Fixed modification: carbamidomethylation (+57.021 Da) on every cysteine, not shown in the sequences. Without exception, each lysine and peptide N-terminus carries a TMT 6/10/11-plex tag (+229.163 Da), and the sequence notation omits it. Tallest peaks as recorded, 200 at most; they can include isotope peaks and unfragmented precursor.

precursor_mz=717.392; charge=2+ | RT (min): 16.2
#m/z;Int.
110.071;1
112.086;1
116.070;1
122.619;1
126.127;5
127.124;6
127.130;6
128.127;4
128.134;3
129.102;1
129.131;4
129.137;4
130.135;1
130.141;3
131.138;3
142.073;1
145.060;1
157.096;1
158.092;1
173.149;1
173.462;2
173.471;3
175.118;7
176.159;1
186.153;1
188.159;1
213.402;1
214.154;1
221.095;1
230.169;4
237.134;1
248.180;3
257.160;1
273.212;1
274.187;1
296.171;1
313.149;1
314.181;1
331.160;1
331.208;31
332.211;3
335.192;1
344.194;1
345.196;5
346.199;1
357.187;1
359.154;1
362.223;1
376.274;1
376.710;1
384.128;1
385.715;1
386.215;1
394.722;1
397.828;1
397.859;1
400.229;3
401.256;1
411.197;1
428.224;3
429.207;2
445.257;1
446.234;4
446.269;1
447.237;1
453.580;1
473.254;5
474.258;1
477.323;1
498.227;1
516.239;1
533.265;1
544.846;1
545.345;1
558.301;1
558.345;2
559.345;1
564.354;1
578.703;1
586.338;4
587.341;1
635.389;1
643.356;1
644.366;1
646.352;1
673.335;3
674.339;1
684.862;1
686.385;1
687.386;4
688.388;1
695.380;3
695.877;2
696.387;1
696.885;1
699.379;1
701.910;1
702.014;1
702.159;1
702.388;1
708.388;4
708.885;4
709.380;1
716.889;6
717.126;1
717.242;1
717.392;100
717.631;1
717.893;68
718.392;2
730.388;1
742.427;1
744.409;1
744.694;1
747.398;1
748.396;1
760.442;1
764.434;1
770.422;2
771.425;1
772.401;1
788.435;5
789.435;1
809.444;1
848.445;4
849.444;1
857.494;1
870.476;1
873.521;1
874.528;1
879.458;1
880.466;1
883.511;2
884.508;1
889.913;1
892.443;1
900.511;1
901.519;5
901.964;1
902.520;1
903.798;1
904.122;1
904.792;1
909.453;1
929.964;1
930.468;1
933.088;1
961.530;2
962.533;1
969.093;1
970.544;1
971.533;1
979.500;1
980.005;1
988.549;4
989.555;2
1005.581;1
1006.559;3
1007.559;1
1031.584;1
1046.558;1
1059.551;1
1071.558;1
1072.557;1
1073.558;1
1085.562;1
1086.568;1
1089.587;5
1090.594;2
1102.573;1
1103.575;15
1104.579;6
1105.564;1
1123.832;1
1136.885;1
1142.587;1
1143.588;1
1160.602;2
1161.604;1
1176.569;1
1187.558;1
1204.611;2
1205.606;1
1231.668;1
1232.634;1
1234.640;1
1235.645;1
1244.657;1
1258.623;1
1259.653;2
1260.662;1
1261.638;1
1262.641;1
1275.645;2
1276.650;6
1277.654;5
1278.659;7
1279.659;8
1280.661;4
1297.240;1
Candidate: DQITTLSN(deam)GVR - very strong
Modifications: deamidation on N8 | Chemical formula: C57[13C]4H105N16[15N]O22 | Theoretical neutral mass: 1432.7725 Da | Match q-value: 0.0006 | From protein: Mitochondrial-processing peptidase subunit alpha (CTHT_0026780, G0S6M9) | Order not shown by the fragments: none
Peaks accounted for: 175.118 is y1, 274.187 is y2, 331.208 is y3, 446.234 is y4, 533.265 is y5, 646.352 is y6, 747.398 is y7, 848.445 is y8, 961.530 is y9, 1089.587 is y10, 345.196 is b1, 473.254 is b2, 586.338 is b3, 687.386 is b4, 788.435 is b5, 901.519 is b6, 988.549 is b7, 1103.575 is b8, 1160.602 is b9, 158.092 is y1-NH3, 257.160 is y2-NH3, 314.181 is y3-NH3, 428.224 is y4-H2O, 429.207 is y4-NH3, 516.239 is y5-NH3, 1072.557 is y10-NH3, 770.422 is b5-H2O, 883.511 is b6-H2O, 970.544 is b7-H2O, 1085.562 is b8-H2O, 1142.587 is b9-H2O, 445.257 is a2, 558.345 is a3, 760.442 is a5, 873.521 is a6, 708.388 is prec-H2O^2, 717.392 is prec^2, 129.102 is int(GV-CO), 157.096 is int(GV), 359.154 is int(SN(deam)GV), 112.086 is imm(R-NH3), 230.169 is whole tag, 126.127 is reporter, 127.124 is reporter, 127.130 is reporter, 128.127 is reporter, 128.134 is reporter, 129.131 is reporter, 129.137 is reporter, 130.135 is reporter, 130.141 is reporter, 131.138 is reporter, 332.211 is y3+i, 346.199 is b1+i, 447.237 is y4+i, 474.258 is b2+i, 559.345 is a3+i, 587.341 is b3+i, 688.388 is b4+i, 708.885 is prec-H2O^2+i, 717.893 is prec^2+i, 718.392 is prec^2+2i, 748.396 is y7+i, 771.425 is b5-H2O+i, 789.435 is b5+i, 849.444 is y8+i, 874.528 is a6+i, 884.508 is b6-H2O+i, 902.520 is b6+i, 962.533 is y9+i, 989.555 is b7+i, 1073.558 is y10-NH3+i, 1086.568 is b8-H2O+i, 1090.594 is y10+i, 1104.579 is b8+i, 1143.588 is b9-H2O+i, 1161.604 is b9+i

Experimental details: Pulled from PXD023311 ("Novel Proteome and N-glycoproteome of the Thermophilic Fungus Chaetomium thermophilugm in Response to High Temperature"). This one is from Thermochaetoides thermophila. The sample: strain: CGMCC 3.17990; material: mycelium; medium: CCM medium; time: 3 days growth; temperature: 30, 50 and 55 °C mixed in one TMT set; fraction: 10. The sample was digested using trypsin. Instrument and fragmentation method: Q Exactive Plus, HCD.